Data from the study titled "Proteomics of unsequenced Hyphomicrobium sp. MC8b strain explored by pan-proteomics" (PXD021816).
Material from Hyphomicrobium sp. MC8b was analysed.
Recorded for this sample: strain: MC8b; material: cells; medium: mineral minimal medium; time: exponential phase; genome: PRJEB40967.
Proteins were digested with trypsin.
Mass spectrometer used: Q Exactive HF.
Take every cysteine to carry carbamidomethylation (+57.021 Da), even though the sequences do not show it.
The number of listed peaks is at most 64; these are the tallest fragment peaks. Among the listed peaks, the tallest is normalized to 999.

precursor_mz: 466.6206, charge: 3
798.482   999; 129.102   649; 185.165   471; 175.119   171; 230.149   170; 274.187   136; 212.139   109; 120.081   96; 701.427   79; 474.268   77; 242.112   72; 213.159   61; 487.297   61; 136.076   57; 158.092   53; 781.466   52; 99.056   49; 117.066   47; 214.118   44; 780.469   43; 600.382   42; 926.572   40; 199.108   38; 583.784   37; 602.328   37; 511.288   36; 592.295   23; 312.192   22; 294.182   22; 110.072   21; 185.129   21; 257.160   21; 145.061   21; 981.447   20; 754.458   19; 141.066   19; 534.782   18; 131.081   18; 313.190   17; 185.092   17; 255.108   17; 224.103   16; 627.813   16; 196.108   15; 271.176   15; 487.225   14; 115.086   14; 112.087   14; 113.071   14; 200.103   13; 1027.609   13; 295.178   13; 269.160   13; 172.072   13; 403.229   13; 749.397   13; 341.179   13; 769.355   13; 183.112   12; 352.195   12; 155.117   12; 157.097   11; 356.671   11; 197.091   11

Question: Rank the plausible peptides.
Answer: LVGTTKPTIAQIR
Match confidence: secure, 99%

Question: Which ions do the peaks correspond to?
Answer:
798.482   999 b8; 129.102   649 int. VG-CO; 185.165   471 a2; 175.119   171 y1; 230.149   170 int. TK; 274.187   136 ?; 212.139   109 int. TK-H2O; 120.081   96 ?; 701.427   79 y6; 474.268   77 ?; 242.112   72 ?; 213.159   61 b2; 487.297   61 y4; 136.076   57 ?; 158.092   53 y1-NH3; 781.466   52 y7-NH3; 99.056   49 ?; 117.066   47 ?; 214.118   44 ?; 780.469   43 b8-H2O; 600.382   42 ?; 926.572   40 y8; 199.108   38 int. PT; 583.784   37 ?; 602.328   37 ?; 511.288   36 int. PTIAQ; 592.295   23 ?; 312.192   22 int. PTI; 294.182   22 int. PTI-H2O; 110.072   21 ?; 185.129   21 int. IA; 257.160   21 ?; 145.061   21 ?; 981.447   20 ?; 754.458   19 ?; 141.066   19 ?; 534.782   18 ?; 131.081   18 ?; 313.190   17 ?; 185.092   17 ?; 255.108   17 ?; 224.103   16 ?; 627.813   16 ?; 196.108   15 ?; 271.176   15 y2-NH3; 487.225   14 ?; 115.086   14 ?; 112.087   14 immonium R-NH3; 113.071   14 ?; 200.103   13 int. AQ; 1027.609   13 y9; 295.178   13 ?; 269.160   13 ?; 172.072   13 ?; 403.229   13 ?; 749.397   13 ?; 341.179   13 ?; 769.355   13 ?; 183.112   12 ?; 352.195   12 ?; 155.117   12 ?; 157.097   11 int. VG; 356.671   11 ?; 197.091   11 ?
Apparently also in the isolation window: GSADRYFQAEVR, 3+, precursor 466.90. Ions: b2 145.061, y2 274.187, y3 403.229, y4 474.268, b5 487.225, y6 749.397